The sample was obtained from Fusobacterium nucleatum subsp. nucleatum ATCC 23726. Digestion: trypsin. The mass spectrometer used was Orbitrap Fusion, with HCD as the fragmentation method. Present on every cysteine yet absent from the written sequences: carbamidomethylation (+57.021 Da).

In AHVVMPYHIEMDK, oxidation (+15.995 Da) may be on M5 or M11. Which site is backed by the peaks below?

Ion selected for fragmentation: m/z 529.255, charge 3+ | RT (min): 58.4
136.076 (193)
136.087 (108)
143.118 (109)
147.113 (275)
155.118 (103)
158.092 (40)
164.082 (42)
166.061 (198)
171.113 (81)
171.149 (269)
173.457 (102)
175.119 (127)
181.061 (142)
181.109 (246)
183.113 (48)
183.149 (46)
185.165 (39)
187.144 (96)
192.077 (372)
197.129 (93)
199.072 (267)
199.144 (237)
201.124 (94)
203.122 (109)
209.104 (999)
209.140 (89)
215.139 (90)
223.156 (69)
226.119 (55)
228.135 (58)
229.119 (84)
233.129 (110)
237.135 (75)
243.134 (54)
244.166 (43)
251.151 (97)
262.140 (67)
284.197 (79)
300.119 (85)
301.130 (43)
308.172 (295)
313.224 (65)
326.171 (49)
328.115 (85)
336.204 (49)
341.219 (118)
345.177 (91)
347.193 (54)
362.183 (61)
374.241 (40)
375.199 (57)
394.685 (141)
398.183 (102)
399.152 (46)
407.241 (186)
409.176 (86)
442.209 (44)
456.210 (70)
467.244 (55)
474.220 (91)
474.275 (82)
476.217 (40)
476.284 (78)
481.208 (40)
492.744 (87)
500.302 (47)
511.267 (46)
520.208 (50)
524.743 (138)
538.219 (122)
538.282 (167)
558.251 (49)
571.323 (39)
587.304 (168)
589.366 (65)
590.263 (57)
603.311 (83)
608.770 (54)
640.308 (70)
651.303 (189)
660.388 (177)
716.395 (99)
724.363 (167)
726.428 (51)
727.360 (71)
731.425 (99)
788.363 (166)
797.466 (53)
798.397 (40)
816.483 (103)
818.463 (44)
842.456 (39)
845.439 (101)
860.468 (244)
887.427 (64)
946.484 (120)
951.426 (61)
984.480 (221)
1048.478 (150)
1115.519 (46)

There is a fit between b5 at 538.282, y5 at 651.303 and y6 at 788.363 and M11, and none between b5 at 538.282, y5 at 651.303 and y6 at 788.363 and M5. M11 bears the modification, and the peptide is AHVVMPYHIEM(ox)DK.

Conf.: high
Ions assigned:
m/z 136.076: Imm-Y
m/z 147.113: y1
m/z 181.109: a2
m/z 209.104: b2
m/z 262.140: y2
m/z 308.172: b3
m/z 336.204: int(HVV)
m/z 345.177: y3-CH4SO
m/z 394.685: y6++
m/z 398.183: int(PYH)
m/z 407.241: b4
m/z 409.176: y3
m/z 467.244: int(HVVM)
m/z 474.220: y4-CH4SO
m/z 476.217: y7++
m/z 492.744: y8-CH4SO++
m/z 511.267: int(PYHI)
m/z 520.208: y4-H2O
m/z 524.743: y8++
m/z 538.219: y4
m/z 538.282: b5
m/z 587.304: y5-CH4SO
m/z 590.263: y9++
m/z 640.308: int(PYHIE)
m/z 651.303: y5
m/z 724.363: y6-CH4SO
m/z 788.363: y6
m/z 798.397: b7
m/z 887.427: y7-CH4SO
m/z 951.426: y7
m/z 984.480: y8-CH4SO
m/z 1048.478: y8
m/z 1115.519: y9-CH4SO